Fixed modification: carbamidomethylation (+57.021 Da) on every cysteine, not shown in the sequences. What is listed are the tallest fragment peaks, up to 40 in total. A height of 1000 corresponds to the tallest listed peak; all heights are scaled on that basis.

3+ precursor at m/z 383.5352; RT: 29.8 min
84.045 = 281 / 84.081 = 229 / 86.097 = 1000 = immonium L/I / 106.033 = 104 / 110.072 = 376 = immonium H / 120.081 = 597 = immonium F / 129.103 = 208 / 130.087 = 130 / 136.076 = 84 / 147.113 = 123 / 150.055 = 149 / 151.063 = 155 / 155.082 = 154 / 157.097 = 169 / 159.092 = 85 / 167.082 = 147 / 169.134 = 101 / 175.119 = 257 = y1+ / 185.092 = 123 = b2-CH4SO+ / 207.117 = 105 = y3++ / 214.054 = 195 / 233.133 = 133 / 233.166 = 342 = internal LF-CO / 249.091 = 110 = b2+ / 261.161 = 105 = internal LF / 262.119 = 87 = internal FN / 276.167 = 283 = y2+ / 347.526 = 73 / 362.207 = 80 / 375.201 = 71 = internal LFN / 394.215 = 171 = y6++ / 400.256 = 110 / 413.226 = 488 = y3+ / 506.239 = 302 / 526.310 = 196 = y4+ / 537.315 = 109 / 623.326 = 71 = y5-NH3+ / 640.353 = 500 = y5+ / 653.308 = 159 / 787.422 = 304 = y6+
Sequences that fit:
  TM[Oxidation]LFNIHTR (99%)
Mods: oxidation on M2
Monoisotopic mass: 1147.5808 Da
Explained intensity: 61%
Bonds covered: 7 of 8
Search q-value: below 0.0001

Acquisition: Source organism: Burkholderia sp. H5.7(2011). Conditions of this sample: strain: SRS-46; genome: SAMN08567954; material: cells; treatment: untreated (no uranium); dose: 0 µM uranium; time: 1 day; medium: 4 M medium with 0.04% yeast extract. The proteins underwent trypsin digestion. The mass spectrometer used for acquisition was Q Exactive.